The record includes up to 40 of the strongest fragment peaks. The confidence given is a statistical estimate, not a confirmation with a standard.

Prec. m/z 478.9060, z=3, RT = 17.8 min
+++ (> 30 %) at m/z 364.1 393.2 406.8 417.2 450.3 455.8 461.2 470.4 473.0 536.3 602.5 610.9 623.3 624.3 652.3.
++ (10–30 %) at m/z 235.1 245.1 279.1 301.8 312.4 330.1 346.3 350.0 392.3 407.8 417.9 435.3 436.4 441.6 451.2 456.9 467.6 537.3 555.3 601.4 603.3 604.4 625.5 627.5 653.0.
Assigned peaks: 536.3 (y4), 623.3 (y5 +S), 312.4 (y5(2+)), 417.2 (y7(2+) +PL), 652.3 (y11(2+)), 301.8 (b5(2+)), 350.0 (b6(2+) +P), 406.8 (b7(2+) +L), 450.3 (b8(2+) +S), 627.5 (b11(2+) +PEK)
Leading candidate: MQRGEPLSPEKY (secure, 99%)
Chemical formula: C62H99N17O20S | Share of listed intensity explained: 36% | Taxon: Homo sapiens | Precursor neutral mass: 1433.696 Da | Residues the ladder does not order: Q2-E5, P9-K11

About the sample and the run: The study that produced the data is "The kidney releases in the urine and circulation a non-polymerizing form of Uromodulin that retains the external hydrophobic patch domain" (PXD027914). Sample: Homo sapiens. Recorded for this sample: method: Orbitrap Fusion Lumos, chymotrypsin digest, CID. Proteins were cut into peptides with chymotrypsin. Precursors were fragmented using CID. Fragment m/z values are accurate only to about 0.5.